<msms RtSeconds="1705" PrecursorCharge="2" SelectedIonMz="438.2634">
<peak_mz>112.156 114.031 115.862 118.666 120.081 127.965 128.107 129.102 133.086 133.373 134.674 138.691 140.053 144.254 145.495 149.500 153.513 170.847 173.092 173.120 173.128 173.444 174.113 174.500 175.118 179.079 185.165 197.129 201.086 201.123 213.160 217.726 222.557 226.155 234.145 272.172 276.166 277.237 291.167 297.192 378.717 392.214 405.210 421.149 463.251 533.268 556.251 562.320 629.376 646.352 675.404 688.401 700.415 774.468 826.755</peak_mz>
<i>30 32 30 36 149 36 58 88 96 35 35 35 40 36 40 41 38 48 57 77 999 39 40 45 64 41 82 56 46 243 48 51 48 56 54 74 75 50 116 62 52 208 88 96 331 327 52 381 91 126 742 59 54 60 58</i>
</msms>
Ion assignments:
234.145: y_2
291.167: y_3
392.214: y_4
463.251: y_5
562.320: y_6
675.404: y_7
774.468: y_8
201.123: b_2
129.102: y_1-H2O
173.128: a_2
173.092: internal-AT
185.165: internal-VI-CO
213.160: internal-VI
Rank 1: TVIVATGSK
Match confidence: firm
Lower-ranked matches: none in contention
Modified residues: none | Chemical formula: C38H70N10O13 | Calculated monoisotopic mass: 874.5124 Da | Explained intensity: 56% | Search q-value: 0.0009

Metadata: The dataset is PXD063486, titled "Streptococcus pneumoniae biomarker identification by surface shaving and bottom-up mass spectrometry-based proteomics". The specimen is from Streptococcus pneumoniae. Sample details: strain: CCUG 17113; material: intact cells (surface-shaved peptides); medium: Columbia agar with 5% horse blood; time: 18 h (stationary phase); extract: trypsin surface shaving; method: Orbitrap Fusion Lumos, DDA. enzyme=trypsin.